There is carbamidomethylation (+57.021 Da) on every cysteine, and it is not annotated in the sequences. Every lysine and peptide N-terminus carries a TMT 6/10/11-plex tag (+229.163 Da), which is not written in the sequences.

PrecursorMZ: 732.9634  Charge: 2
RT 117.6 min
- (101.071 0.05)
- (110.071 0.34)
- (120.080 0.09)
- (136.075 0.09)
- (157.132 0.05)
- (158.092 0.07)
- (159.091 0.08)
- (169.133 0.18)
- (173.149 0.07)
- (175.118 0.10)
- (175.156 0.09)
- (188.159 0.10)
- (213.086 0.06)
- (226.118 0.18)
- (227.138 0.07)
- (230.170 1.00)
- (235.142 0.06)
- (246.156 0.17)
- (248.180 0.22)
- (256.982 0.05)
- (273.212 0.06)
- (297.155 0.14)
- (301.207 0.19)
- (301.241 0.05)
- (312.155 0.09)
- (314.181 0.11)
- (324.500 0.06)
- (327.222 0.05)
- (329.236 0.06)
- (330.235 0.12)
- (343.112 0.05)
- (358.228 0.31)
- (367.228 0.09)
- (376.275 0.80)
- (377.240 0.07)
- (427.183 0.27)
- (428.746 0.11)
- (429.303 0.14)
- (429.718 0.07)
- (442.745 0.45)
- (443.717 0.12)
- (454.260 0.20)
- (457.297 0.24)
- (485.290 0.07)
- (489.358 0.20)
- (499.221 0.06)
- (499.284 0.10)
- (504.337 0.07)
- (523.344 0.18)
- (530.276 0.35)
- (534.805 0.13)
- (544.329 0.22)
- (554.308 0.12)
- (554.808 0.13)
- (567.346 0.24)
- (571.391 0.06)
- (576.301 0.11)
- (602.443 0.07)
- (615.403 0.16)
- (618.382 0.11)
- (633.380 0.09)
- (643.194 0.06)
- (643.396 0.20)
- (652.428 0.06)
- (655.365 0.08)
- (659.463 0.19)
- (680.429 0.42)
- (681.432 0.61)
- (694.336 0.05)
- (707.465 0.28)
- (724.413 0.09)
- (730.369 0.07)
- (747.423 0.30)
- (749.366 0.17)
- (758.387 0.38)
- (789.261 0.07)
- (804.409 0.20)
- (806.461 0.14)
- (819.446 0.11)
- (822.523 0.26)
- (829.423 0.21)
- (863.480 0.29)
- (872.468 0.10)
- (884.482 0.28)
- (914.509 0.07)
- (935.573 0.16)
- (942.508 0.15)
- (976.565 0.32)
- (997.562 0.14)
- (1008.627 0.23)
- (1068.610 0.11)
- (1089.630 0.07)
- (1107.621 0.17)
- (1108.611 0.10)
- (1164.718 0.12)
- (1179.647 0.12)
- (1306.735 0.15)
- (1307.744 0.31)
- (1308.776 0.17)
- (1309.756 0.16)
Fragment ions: 376.275 -> y1, 489.358 -> y2, 602.443 -> y3, 659.463 -> y4, 822.523 -> y5, 1008.627 -> y7, 1164.718 -> y9, 301.207 -> b1, 358.228 -> b2, 457.297 -> b3, 544.329 -> b4, 643.396 -> b5, 806.461 -> b6, 863.480 -> b7, 976.565 -> b8, 273.212 -> a1, 330.235 -> a2, 429.303 -> a3, 615.403 -> a5, 136.075 -> immonium Y, 230.170 -> whole tag
Putative IDs:
* AGVSVYGIIK	very high, 99%
PTMs: only the fixed ones
Formula: C63[13C]8H119N13[15N]2O17
Calculated mass: 1463.9117 Da
Matched intensity: 32%
Bond coverage: 9 of 9
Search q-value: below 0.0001
Species: Felis catus

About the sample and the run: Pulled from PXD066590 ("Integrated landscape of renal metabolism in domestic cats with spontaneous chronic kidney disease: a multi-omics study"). Taxon: Felis catus. Experimental condition: material: kidney cortex. Proteolysis was carried out with trypsin. Measured on Orbitrap Fusion Lumos.